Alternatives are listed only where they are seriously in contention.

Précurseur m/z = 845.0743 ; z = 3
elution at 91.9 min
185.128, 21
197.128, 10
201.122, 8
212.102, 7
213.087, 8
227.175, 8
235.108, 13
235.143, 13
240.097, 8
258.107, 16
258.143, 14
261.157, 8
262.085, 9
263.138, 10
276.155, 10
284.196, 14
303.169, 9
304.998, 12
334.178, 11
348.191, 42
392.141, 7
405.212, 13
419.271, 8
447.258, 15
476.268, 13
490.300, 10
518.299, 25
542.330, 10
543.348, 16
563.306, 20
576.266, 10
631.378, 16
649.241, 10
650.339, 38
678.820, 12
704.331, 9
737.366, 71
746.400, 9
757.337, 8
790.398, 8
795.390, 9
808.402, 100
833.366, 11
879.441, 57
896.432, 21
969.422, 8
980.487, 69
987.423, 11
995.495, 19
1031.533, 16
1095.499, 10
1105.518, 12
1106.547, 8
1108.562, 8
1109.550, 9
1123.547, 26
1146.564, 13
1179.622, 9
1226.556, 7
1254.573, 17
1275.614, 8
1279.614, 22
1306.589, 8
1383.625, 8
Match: LAYVALDFE(me)QE(me)MDTAASSSSLEK
Conf.: tentative, 50%
Also possible: LAYVALD(me)FEQE(me)MDTAASSSSLEK (speculative, 15%); LAYVALD(me)FE(me)QEMDTAASSSSLEK (speculative, 10%); LAYVALDFEQE(me)MD(me)TAASSSSLEK (speculative, 10%); something else (speculative, 15%)
Too few site-determining ions to place the modification firmly.
Peaks accounted for (top candidate):
808.402: y8
737.366: y7
980.487: y10
879.441: y9
348.191: b3
650.339: y6
518.299: b5
185.128: b2
563.306: y5
631.378: b6
447.258: b4
284.196: internal-VAL
258.143: y2-H2O
1146.564: b10-H2O
405.212: internal-AYVA
235.108: internal-AY
235.143: internal-YV-CO
476.268: y4
334.178: internal-AYV
263.138: internal-YV
490.300: a5
276.155: y2
1095.499: y11
746.400: b7
201.122: internal-SL
790.398: y8-H2O
1226.556: y12

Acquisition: Digestion: trypsin. Instrument = Q Exactive HF-X; fragmentation = HCD.